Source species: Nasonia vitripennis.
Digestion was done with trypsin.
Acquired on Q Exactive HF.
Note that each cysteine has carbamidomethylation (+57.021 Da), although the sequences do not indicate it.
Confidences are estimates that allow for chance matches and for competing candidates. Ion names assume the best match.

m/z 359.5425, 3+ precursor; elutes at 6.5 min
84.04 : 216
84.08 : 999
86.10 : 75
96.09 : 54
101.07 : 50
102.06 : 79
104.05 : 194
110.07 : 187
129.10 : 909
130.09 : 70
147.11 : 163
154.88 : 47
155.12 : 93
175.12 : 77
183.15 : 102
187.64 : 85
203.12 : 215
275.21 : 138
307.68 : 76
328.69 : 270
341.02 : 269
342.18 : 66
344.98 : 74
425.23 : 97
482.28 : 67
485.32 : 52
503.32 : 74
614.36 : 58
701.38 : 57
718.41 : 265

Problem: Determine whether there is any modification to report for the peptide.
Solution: No, none.

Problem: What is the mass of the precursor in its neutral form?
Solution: Mass (neutral) 1075.606 Da, computed as (m/z − 1.00728) × 3.

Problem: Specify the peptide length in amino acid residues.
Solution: Residue count: 9.

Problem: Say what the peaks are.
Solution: y(1) +K = 147.11, y(2) +K = 275.21, y(3)++ +V = 187.64, y(4) +E = 503.32, y(6) +SQ = 718.41, y(7)++ +M = 425.23, y(1)-H2O = 129.10, y(1)-NH3 = 130.09, y(5)-NH3++ = 307.68, y(6)-NH3 = 701.38, b(3)-NH3 = 342.18, imm. E-H2O = 84.04, imm. K-NH3 = 84.08, imm. Q = 101.07, imm. E = 102.06, imm. M = 104.05

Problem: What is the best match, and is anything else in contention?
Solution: KVMSQEVKK
How sure: very high, 99%

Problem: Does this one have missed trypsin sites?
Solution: 2; cleavage was missed after K1 and K8.

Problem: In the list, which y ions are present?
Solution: y1, y2, y3, y4, y6 and y7.

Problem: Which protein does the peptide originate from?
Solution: Moesin/ezrin/radixin homolog 1 (A0A7M7QC35), residues 67 to 75; number of other genes with the same peptide: 2.